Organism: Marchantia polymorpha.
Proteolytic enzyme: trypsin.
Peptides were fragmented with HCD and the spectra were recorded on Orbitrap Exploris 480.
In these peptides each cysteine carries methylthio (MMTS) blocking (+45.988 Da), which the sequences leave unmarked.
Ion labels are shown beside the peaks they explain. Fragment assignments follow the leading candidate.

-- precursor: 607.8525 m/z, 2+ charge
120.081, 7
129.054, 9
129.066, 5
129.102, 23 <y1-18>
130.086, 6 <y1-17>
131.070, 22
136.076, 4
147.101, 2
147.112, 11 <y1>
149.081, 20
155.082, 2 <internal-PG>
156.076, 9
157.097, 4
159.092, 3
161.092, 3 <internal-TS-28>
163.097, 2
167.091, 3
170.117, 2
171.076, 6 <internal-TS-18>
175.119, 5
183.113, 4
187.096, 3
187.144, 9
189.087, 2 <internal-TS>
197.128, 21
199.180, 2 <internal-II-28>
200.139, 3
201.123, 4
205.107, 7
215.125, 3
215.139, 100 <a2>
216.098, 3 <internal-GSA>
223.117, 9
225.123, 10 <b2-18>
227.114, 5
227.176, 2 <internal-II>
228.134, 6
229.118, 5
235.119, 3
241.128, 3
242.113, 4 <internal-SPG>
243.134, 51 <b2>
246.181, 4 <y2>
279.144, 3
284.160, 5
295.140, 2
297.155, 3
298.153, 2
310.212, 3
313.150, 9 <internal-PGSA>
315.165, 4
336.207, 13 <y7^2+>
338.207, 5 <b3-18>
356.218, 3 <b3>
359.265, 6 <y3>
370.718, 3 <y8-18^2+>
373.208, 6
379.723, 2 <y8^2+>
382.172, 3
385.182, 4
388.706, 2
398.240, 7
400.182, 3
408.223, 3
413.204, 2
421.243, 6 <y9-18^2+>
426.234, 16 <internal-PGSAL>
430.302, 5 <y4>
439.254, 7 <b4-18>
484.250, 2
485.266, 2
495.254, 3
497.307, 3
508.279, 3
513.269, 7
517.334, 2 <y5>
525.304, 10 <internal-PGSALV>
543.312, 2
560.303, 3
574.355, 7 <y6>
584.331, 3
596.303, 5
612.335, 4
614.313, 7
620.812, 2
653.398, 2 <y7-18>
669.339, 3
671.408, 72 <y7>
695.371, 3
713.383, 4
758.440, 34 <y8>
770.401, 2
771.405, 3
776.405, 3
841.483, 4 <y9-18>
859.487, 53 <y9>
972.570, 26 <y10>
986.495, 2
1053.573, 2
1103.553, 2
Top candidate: EIITSPGSALVK
Conf.: 0.99
Elemental formula: C54H95N13O18 | Calculated monoisotopic mass: 1213.6918 Da | Intensity explained: 62% | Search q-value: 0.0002 | Observed mass: 1213.690 Da | Cleavage: one end was not made by the enzyme | Stretches of unproven order: E1-I2